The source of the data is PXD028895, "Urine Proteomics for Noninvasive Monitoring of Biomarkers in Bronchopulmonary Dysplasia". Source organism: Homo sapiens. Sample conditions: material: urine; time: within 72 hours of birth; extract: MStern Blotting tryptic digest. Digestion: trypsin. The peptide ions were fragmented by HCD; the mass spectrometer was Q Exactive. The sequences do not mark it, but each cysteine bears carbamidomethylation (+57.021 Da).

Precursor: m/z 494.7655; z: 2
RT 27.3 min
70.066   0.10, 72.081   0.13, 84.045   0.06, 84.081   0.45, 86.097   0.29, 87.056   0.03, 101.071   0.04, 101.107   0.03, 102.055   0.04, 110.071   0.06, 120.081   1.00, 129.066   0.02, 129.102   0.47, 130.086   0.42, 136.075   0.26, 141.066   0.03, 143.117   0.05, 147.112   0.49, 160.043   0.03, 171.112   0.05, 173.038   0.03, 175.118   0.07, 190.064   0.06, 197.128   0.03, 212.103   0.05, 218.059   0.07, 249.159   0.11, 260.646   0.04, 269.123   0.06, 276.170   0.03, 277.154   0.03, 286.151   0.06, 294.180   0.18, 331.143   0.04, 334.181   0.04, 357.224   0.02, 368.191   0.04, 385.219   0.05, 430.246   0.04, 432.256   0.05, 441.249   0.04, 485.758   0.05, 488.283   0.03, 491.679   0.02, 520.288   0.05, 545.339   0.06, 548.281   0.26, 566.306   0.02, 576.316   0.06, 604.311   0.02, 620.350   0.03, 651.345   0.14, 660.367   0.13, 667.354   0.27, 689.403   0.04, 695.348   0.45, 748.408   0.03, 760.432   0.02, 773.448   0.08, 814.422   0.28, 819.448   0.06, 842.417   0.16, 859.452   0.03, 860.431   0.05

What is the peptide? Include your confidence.
ERVYFFK, confident

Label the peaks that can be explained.
- y1, 147.112
- y2, 294.180
- y3, 441.249
- y4, 604.311
- y6++, 430.246
- b2, 286.151
- b3, 385.219
- b4, 548.281
- b5, 695.348
- b6, 842.417
- y1-H2O, 129.102
- y1-NH3, 130.086
- y2-H2O, 276.170
- y2-NH3, 277.154
- b2-NH3, 269.123
- b3-NH3, 368.191
- a1, 102.055
- a3, 357.224
- a4, 520.288
- a5, 667.354
- a6, 814.422
- precursor-H2O++, 485.758
- internal RVYF, 566.306
- imm V, 72.081
- imm E-H2O, 84.045
- imm K-NH3, 84.081
- imm K, 101.107
- imm F, 120.081
- imm Y, 136.075

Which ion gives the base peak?
The annotation at m/z 120.081 is imm F, which stands for the immonium ion of phenylalanine.

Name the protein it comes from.
Vitronectin (VTN, P04004), residues 269 to 275.

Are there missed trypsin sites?
After R2; 1 in total.